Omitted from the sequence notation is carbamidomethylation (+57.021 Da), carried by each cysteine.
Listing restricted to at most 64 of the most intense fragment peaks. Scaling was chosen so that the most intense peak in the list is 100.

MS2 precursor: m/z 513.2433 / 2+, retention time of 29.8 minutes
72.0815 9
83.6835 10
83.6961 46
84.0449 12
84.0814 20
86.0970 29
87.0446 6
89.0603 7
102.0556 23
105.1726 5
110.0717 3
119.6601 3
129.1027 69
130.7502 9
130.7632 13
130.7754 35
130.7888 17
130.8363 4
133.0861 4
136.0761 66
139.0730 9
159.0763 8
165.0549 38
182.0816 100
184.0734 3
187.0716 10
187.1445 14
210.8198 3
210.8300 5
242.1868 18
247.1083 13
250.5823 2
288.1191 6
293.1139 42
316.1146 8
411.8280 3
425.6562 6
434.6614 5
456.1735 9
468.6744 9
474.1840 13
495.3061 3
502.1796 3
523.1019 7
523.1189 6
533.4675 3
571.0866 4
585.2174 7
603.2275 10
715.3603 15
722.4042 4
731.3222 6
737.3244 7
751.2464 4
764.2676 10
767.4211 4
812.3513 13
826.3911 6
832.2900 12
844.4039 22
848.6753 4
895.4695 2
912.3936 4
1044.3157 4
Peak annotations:
y1 +Y	182.08
y7	912.39
b2 +LK	242.19
b6	715.36
b7 +E	844.40
y2-H2O	293.11
b7-H2O	826.39
int. EDQT	474.18
imm. E-H2O	84.04
imm. K-NH3	84.08
imm. L/I	86.10
imm. E	102.06
imm. Y	136.08
Proposed sequence: LKEDQTEY, low; LKTGEGEEY, very low
More than one peptide fits the precursor and some of the fragments.
Observed mass: 1024.472 Da

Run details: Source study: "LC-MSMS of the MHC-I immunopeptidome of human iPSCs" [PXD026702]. The sample was obtained from Homo sapiens. Conditions of this sample: strain: Fibro-iPSC; material: cells; treatment: interferon gamma; dose: 40 ng/mL; time: 72 hours; extract: MHC class I immunoprecipitation (W6/32). The analysis was done without digesting the sample with a protease. Source instrument: Q Exactive HF.